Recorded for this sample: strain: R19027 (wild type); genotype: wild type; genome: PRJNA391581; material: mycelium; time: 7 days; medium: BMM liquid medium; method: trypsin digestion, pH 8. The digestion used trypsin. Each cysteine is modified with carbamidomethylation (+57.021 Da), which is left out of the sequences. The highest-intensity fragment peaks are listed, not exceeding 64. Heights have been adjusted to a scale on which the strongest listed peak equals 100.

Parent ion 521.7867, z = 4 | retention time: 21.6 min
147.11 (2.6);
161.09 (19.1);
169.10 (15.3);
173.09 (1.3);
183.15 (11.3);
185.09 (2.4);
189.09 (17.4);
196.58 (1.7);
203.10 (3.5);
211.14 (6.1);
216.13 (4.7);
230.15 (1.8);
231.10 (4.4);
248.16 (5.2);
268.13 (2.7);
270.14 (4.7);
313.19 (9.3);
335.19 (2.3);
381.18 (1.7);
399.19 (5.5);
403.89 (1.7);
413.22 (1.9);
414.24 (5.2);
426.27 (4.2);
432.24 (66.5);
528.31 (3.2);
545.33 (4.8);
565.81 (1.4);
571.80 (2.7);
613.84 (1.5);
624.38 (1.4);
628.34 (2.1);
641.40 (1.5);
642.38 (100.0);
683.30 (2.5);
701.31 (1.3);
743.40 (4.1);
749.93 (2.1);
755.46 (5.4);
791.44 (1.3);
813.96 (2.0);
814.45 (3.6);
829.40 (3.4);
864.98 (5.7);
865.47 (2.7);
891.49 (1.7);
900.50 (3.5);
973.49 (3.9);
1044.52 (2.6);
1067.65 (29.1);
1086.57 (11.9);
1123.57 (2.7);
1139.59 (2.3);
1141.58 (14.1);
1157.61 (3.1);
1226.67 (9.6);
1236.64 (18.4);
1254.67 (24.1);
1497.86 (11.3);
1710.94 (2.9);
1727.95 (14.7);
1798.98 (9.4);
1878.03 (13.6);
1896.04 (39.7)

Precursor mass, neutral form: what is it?
2083.118 Da, from (m/z − 1.00728) × 4.

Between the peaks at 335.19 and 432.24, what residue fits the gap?
A residue mass of 97.05, that of proline (P), matches the observed gap of 97.05.

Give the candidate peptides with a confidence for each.
STPATESQSKPSKIPLPSTK
Assignment confidence: 99%

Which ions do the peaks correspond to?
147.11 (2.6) y(1);
161.09 (19.1) a(2);
169.10 (15.3) internal-PA;
173.09 (1.3) internal-AT;
183.15 (11.3) internal-IP-CO;
185.09 (2.4) internal-PS;
189.09 (17.4) b(2);
196.58 (1.7) unknown;
203.10 (3.5) internal-TE-CO;
211.14 (6.1) internal-IP;
216.13 (4.7) internal-SK;
230.15 (1.8) y(2)-H2O;
231.10 (4.4) internal-TE;
248.16 (5.2) y(2);
268.13 (2.7) b(3)-H2O;
270.14 (4.7) internal-TPA;
313.19 (9.3) internal-SKP;
335.19 (2.3) y(3);
381.18 (1.7) unknown;
399.19 (5.5) internal-PATE;
403.89 (1.7) unknown;
413.22 (1.9) unknown;
414.24 (5.2) y(4)-H2O;
426.27 (4.2) internal-PSKI;
432.24 (66.5) y(4);
528.31 (3.2) unknown;
545.33 (4.8) y(5);
565.81 (1.4) unknown;
571.80 (2.7) unknown;
613.84 (1.5) unknown;
624.38 (1.4) y(6)-H2O;
628.34 (2.1) unknown;
641.40 (1.5) unknown;
642.38 (100.0) y(6);
683.30 (2.5) unknown;
701.31 (1.3) unknown;
743.40 (4.1) unknown;
749.93 (2.1) unknown;
755.46 (5.4) y(7);
791.44 (1.3) unknown;
813.96 (2.0) y(15)^2;
814.45 (3.6) unknown;
829.40 (3.4) unknown;
864.98 (5.7) unknown;
865.47 (2.7) unknown;
891.49 (1.7) y(17)-NH3^2;
900.50 (3.5) unknown;
973.49 (3.9) unknown;
1044.52 (2.6) unknown;
1067.65 (29.1) y(10);
1086.57 (11.9) unknown;
1123.57 (2.7) unknown;
1139.59 (2.3) unknown;
1141.58 (14.1) unknown;
1157.61 (3.1) unknown;
1226.67 (9.6) unknown;
1236.64 (18.4) unknown;
1254.67 (24.1) unknown;
1497.86 (11.3) y(14);
1710.94 (2.9) unknown;
1727.95 (14.7) y(16);
1798.98 (9.4) y(17);
1878.03 (13.6) y(18)-H2O;
1896.04 (39.7) y(18)